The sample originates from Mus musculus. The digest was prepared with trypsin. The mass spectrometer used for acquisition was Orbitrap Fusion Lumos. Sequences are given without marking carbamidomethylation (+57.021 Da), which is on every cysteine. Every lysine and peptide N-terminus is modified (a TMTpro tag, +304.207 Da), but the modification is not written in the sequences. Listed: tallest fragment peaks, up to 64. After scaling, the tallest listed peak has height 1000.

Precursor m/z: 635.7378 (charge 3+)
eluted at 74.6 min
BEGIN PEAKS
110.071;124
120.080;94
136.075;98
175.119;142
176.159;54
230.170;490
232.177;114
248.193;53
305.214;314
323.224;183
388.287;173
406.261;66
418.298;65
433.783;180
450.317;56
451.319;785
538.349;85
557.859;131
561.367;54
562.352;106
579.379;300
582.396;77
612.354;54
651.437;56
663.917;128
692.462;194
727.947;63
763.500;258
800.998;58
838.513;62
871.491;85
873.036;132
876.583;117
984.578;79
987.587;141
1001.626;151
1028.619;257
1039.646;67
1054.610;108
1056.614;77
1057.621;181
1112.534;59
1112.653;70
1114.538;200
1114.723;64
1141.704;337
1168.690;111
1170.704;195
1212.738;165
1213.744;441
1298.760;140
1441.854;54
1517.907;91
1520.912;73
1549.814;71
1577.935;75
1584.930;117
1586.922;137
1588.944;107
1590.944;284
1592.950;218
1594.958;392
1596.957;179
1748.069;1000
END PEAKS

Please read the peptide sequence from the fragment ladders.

Precursor (3+) at m/z 635.7378: neutral mass 1904.192 Da.

y ions in order from the C-terminus, measured from water plus a proton (19.018):
y1 451.319: +432.301 = K(+304.21)
y2 579.379: +128.060 = Q
y3 692.462: +113.083 = L/I
y4 763.500: +71.038 = A
y5 876.583: +113.083 = L/I
y6 1039.646: +163.063 = Y
y7 1168.690: +129.044 = E
Remaining mass between the last y ion and MH+: 736.51 = K(+304.21) with the terminal +304.21

Sequence matched: KEYLALQK (theoretical mass 1904.192 Da). The ladders do not distinguish L from I.

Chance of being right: 99%
Peaks accounted for: {"imm Y": 136.075, "tag ion": 305.214, "b2 2+": 433.783, "y1": 451.319, "y2-H2O": 561.367, "y2-NH3": 562.352, "y2": 579.379, "b6 2+": 663.917, "y3": 692.462, "b7 2+": 727.947, "y4": 763.500, "y5": 876.583, "a3": 1001.626, "y6": 1039.646, "y7": 1168.690, "b5": 1213.744}